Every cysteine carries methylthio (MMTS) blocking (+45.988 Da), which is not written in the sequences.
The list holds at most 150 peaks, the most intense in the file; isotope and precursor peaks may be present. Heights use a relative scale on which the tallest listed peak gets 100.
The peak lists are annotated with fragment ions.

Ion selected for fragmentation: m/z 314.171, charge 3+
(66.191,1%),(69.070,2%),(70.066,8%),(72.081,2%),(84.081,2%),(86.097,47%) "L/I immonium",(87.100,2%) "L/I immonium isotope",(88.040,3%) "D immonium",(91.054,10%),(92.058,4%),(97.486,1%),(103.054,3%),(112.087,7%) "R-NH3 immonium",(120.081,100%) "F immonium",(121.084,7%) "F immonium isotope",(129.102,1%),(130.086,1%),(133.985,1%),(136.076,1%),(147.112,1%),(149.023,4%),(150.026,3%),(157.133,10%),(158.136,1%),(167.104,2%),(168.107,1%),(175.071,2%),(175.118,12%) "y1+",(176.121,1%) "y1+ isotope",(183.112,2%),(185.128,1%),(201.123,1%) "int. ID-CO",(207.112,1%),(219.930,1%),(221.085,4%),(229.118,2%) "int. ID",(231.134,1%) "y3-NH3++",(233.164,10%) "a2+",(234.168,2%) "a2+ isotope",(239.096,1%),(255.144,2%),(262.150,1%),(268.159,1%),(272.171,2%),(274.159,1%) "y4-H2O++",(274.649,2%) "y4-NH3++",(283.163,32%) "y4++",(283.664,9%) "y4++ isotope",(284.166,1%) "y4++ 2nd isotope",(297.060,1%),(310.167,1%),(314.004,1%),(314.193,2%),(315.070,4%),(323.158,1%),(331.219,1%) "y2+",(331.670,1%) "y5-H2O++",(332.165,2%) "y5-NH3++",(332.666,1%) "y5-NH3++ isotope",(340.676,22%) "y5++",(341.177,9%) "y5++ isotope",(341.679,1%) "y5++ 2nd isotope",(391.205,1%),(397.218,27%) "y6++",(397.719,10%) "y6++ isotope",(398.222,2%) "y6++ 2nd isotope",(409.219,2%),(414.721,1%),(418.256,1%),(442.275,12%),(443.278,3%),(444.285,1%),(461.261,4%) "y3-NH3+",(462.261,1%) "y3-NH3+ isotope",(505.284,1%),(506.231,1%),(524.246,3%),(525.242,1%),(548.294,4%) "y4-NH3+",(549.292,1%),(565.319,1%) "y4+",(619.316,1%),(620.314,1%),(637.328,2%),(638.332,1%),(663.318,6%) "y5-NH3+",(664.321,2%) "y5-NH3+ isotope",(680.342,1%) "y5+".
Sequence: FIDSFRR (near certain)
Modified residues: none
Formula: C43H65N13O11
Share of listed intensity explained: 75%
From protein: High-affinity glutamine permease (GNP1, P48813)
Organism: Saccharomyces cerevisiae
Observed mass: 939.491 Da

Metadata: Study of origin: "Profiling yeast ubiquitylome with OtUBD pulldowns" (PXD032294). The sample derives from Saccharomyces cerevisiae. Sample conditions: material: whole cell lysate, affinity pulldown eluate; medium: YPD; time: mid-exponential phase. Proteolytic enzyme: trypsin. Measured on Q Exactive.